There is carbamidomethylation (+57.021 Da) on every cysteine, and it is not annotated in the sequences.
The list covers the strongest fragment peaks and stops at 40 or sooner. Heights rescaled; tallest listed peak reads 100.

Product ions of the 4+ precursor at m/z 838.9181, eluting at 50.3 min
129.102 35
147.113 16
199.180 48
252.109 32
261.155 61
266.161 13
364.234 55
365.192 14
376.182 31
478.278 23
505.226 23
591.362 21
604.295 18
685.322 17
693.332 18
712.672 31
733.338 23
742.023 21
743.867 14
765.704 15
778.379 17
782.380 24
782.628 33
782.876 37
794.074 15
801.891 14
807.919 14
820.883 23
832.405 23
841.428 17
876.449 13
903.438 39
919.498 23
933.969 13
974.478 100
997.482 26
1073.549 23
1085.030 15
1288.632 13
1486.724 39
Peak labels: [(147.113, "y1 +K"), (261.155, "y2 +N"), (376.182, "y3 +N[Deamidated]"), (505.226, "y4 +E"), (604.295, "y5 +V"), (733.338, "y6 +E"), (832.405, "y7 +V"), (903.438, "y8 +A"), (974.478, "y9 +A"), (1073.549, "y10 +V"), (1288.632, "y12 +NT"), (807.919, "y15 2+ +KPT"), (876.449, "y16 2+ +H"), (1085.030, "y20 2+"), (782.380, "y28 4+"), (364.234, "b3 +LIH"), (478.278, "b4 +N"), (591.362, "b5 +L"), (919.498, "b8 +VND"), (1486.724, "b13"), (743.867, "b13 2+"), (933.969, "b16 2+ +DHK"), (129.102, "y1-H2O"), (199.180, "a2"), (252.109, "int HN"), (266.161, "int HK"), (365.192, "int IHN"), (782.628, "y28 4+ M+1"), (782.876, "y28 4+ M+2")]
Proposed sequence: LIHNLVNDQHTNSDHKPTNTVAAVEVEN[Deamidated]NK [good]; else LIHNLVNDQHTNSDHKPTNTVAAVEVENN[Deamidated]K [speculative]
These differ only in where the modification sits.
Theoretical neutral mass: 3351.6444 Da | Cleavages seen: 21 of 29 | Residues whose order the peaks leave open: V6-D8, Q9-H10, T11-S13, P17-T18, N19-T20

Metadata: Sampled organism(s): Trichoplusia ni. Sample conditions: strain: High Five cells; material: purified recombinant human UBR4/KCMF1/CALM1 complex with copurified insect proteins; extract: HisTrap affinity and size-exclusion purification. Proteolysis: trypsin. Note that the data were acquired on Orbitrap Exploris 480 with HCD fragmentation.